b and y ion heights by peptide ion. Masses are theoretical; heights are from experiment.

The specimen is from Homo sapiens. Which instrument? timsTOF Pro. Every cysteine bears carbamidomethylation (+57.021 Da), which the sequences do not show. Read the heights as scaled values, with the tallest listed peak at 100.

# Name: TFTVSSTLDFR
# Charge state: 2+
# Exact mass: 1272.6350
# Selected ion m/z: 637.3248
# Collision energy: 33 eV
peak_mz;RA;ion
249.1234;72.1;b2
322.1874;83.7;y2
350.1711;49.7;b3
437.2143;58.5;y3
550.2984;49.0;y4
651.3461;84.4;y5
738.3781;70.8;y6
825.4101;100.0;y7
924.4785;80.3;y8
1025.5262;55.8;y9

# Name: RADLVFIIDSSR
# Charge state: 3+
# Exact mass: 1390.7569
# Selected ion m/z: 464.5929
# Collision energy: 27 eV
peak_mz;RA;ion
343.1725;75.2;b3
349.1830;28.1;y3
456.2565;44.4;b4
464.2100;94.8;y4
555.3250;51.1;b5
577.2940;69.6;y5
690.3781;31.5;y6
702.3933;100.0;b6
815.4774;46.3;b7
837.4465;48.1;y7

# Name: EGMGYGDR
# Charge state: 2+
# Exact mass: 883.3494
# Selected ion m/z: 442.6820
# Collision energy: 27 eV
peak_mz;RA;ion
290.1459;27.9;y2
347.1674;39.9;y3
510.2307;43.0;y4
567.2521;100.0;y5
698.2927;51.3;y6
710.2450;36.7;b7
755.3141;35.4;y7